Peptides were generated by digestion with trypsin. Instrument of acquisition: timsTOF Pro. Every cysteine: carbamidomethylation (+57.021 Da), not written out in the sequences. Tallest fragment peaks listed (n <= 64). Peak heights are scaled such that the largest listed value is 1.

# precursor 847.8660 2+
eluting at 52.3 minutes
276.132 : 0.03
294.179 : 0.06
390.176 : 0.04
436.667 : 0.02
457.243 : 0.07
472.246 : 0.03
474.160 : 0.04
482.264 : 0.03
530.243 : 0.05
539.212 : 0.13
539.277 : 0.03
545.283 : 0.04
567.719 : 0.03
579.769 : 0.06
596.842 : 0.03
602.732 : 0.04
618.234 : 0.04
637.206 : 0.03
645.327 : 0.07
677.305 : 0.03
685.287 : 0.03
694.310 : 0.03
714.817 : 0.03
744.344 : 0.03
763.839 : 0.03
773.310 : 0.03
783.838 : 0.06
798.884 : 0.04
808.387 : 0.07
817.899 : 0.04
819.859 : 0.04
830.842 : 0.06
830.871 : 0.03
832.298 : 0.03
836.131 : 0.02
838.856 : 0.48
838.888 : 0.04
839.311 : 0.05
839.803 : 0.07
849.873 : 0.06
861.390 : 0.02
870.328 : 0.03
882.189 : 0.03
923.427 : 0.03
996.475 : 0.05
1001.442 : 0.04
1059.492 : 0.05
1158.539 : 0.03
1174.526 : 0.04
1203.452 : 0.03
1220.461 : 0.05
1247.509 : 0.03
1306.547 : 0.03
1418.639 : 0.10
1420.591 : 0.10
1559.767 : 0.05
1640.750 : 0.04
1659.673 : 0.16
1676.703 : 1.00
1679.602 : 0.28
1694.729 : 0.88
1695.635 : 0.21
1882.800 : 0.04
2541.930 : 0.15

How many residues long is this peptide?
It has 13 residues.

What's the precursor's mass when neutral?
Multiplying (m/z − 1.00728) by 2 gives a neutral mass of 1693.717 Da.

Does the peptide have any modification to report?
No modifications to list.

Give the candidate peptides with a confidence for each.
QFNMDHNYTSYFK, 99%

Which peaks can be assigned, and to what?
ion	m/z
y2 +FK	294.18
y3 +Y	457.24
y5 +TS	645.33
y6 +Y	808.39
y8 +HN	1059.49
y8^2+	530.24
y9 +D	1174.53
y12^2+ +FNM	783.84
b2 +QF	276.13
b3 +N	390.18
b6 +MDH	773.31
b5-H2O	618.23
b7-NH3	870.33
b9-NH3^2+	567.72
b10-H2O	1220.46
parent-H2O^2+	838.86
parent	1694.73

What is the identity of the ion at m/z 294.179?
m/z: 294.179 | Ion: y2 | Description: the last 2 residues (FK), charge 1+

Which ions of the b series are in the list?
b2, b3 and b6.

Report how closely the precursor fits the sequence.
Calculated m/z 847.8670 implies an error of -1.2 ppm.